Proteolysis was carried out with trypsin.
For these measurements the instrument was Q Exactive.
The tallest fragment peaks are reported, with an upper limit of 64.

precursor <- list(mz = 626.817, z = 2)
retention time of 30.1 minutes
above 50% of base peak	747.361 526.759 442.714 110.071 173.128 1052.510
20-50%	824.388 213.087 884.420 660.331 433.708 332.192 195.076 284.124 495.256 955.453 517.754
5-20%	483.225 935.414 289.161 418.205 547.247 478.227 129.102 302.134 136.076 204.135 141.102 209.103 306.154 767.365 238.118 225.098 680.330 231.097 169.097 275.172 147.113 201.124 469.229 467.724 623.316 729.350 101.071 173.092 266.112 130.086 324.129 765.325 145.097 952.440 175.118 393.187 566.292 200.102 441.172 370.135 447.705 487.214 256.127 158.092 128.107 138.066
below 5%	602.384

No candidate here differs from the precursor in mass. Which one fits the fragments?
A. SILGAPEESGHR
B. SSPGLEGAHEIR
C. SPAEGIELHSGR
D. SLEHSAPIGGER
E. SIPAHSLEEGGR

E fits best.

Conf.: very high, 99%
Fragment annotation: 175.118 y1; 289.161 y3; 418.205 y4; 547.247 y5; 660.331 y6; 747.361 y7; 884.420 y8; 442.714 y8++; 955.453 y9; 478.227 y9++; 1052.510 y10; 526.759 y10++; 201.124 b2; 158.092 y1-NH3; 729.350 y7-H2O; 433.708 y8-H2O++; 469.229 y9-H2O++; 517.754 y10-H2O++; 173.128 a2; 141.102 int. PA-CO; 169.097 int. PA; 209.103 int. AH; 225.098 int. HS; 306.154 int. PAH; 393.187 int. PAHS; 110.071 imm H